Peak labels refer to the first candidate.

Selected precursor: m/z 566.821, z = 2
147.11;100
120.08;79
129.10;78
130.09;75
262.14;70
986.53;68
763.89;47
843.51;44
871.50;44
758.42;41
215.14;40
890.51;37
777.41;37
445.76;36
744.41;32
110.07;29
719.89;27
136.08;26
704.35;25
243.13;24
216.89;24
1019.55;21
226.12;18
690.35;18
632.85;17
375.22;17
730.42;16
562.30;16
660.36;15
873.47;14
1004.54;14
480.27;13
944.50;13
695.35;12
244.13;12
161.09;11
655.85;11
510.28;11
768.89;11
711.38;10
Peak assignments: y1 = 147.11, y1-18 = 129.10, y1-17 = 130.09, y2 = 262.14, b8 = 986.53, a7 = 843.51, b7 = 871.50, b6 = 758.42, a2 = 215.14, y7 = 890.51, y7^2 = 445.76, imm Y = 136.08, b2 = 243.13, y8 = 1019.55, y3 = 375.22, a6 = 730.42, b4 = 562.30, y2-18 = 244.13, y8^2 = 510.28
Top hit: LEYRPVIDK (very strong)
PTMs: none
Elemental formula: C52H85N13O15
Calculated monoisotopic mass: 1131.6288 Da
Explained intensity: 62%
Bond coverage: 6 of 8
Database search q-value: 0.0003
Protein: Succinate dehydrogenase [ubiquinone] flavoprotein subunit, mitochondrial (Sdha, Q8K2B3)
Neutral mass: 1131.627 Da

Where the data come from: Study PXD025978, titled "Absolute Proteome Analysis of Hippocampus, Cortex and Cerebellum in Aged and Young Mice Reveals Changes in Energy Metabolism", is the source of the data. Species of origin: Mus musculus. Experimental condition: strain: C57BL/10J; extract: SDS lysate, MED FASP LysC and trypsin digest. Digestion was done with trypsin. MS/MS on Q Exactive HF, fragmentation by HCD.